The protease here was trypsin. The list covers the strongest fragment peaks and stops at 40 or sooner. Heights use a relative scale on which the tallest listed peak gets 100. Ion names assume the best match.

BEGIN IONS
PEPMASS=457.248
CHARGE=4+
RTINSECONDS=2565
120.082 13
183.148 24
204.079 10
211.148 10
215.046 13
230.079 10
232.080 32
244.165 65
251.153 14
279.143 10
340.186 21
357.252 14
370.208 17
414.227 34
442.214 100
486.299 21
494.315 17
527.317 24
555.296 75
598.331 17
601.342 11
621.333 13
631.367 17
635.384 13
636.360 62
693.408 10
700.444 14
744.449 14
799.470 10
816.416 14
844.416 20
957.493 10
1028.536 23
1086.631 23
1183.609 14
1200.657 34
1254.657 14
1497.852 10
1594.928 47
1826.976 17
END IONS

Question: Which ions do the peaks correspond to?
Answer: y2 at 244.17 | y3 at 357.25 | y4 at 494.32 | y5 at 631.37 | y6 at 744.45 | y8^2+ at 486.30 | y9 at 1086.63 | y10 at 1200.66 | y11^2+ at 636.36 | y13 at 1497.85 | y14 at 1594.93 | b2 at 232.08 | b4 at 442.21 | b5 at 555.30 | y10-NH3 at 1183.61 | y11-NH3 at 1254.66 | a2 at 204.08 | internal ND at 230.08 | internal LH at 251.15

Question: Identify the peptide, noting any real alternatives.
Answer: AC(cam)PLLANDNILHHLPK
Conf.: near certain, 99%

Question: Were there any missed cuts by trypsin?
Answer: No missed sites.

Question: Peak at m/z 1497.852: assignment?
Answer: The signal at m/z 1497.852 corresponds to y13, namely the last 13 residues (LLANDNILHHLPK), charge 1+.

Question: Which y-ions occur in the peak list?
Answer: y2, y3, y4, y5, y6, y8, y9, y10, y11, y13 and y14.